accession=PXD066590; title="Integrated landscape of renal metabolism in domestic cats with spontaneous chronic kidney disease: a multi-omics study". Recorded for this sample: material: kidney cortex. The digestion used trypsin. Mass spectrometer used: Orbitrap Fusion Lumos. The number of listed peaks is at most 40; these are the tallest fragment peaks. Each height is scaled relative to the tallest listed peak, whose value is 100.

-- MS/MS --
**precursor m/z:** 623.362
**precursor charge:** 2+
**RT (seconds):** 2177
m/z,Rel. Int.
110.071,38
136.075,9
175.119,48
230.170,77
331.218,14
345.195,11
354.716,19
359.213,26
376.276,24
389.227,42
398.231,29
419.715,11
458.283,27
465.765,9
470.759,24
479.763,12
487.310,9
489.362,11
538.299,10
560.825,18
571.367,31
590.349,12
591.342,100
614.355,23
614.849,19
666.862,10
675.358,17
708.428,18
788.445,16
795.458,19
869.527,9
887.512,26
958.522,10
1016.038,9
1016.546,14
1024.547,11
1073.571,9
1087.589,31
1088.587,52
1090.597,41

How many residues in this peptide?
Number of residues: 8.

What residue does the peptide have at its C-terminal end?
Arginine (R)

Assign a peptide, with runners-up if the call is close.
(tmt)-EVLHSYLR, probability 0.99

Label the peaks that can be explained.
  110.071 H immonium
  136.075 Y immonium
  175.119 y1
  230.170 cleaved tag
  331.218 a1
  354.716 b4++
  359.213 b1
  389.227 b5-H2O++
  398.231 b5++
  458.283 b2
  470.759 b6-H2O++
  479.763 b6++
  538.299 y4
  571.367 b3
  614.355 precursor-H2O++
  614.849 precursor-NH3++
  675.358 y5
  708.428 b4
  788.445 y6
  795.458 b5
  887.512 y7
  958.522 b6

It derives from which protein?
Alpha-MPP (PMPCA, A0ABI8A4T2), residues 238 to 245.

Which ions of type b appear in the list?
b1, b2, b3, b4, b5 and b6.